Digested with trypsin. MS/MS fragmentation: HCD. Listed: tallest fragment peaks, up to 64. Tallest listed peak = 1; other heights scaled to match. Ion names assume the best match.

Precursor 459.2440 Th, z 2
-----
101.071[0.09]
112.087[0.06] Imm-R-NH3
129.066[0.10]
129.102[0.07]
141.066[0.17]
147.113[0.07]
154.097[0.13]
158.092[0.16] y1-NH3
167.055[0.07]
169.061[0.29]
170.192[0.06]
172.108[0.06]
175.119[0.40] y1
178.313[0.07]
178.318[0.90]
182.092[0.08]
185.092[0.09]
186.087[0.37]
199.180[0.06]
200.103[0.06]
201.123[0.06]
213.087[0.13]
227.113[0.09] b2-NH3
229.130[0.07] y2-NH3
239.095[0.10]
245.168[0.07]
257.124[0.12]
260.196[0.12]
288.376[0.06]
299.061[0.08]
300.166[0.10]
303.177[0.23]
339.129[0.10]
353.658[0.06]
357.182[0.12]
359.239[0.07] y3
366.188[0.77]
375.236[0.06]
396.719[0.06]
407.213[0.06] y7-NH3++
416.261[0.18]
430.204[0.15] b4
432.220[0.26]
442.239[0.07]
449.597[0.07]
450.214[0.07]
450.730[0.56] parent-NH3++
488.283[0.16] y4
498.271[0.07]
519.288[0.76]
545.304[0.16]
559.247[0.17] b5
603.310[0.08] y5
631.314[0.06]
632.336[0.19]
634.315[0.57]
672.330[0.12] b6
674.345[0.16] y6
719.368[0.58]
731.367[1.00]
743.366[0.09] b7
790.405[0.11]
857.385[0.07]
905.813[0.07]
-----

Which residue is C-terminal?
It is arginine (R).

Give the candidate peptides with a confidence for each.
1. SRADEIAR [0.90]
2. SRADELAR [0.10]

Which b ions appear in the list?
b4, b5, b6 and b7.